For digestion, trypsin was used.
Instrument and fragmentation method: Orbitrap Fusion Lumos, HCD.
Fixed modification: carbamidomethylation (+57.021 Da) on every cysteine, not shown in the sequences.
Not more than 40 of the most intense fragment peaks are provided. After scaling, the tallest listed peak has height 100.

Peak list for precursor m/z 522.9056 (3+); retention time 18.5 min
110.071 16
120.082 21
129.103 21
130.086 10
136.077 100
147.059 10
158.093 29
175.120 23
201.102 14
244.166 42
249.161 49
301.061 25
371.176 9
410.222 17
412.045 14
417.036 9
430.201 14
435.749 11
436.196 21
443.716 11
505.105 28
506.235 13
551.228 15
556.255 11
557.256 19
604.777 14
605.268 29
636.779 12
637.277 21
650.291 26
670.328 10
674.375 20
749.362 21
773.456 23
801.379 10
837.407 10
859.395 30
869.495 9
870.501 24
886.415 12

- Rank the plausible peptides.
  1) YLQM[Oxidation]EHVVDTCR - 0.99

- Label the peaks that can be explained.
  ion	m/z
imm. H	110.071
imm. Y	136.077
y1-NH3+	158.093
y1+	175.120
a2+	249.161
y3+	436.196
y7++	443.716
y4+	551.228
b9-H2O++	557.256
y10-H2O++	636.779
y10-NH3++	637.277
y5+	650.291
y6+	749.362
y7+	886.415

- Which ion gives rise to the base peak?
  m/z 136.077 = imm. Y; the immonium ion of tyrosine.

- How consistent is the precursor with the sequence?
  Computed m/z 522.9062, giving -1.1 ppm error.

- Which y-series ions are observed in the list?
  y1, y3, y4, y5, y6 and y7.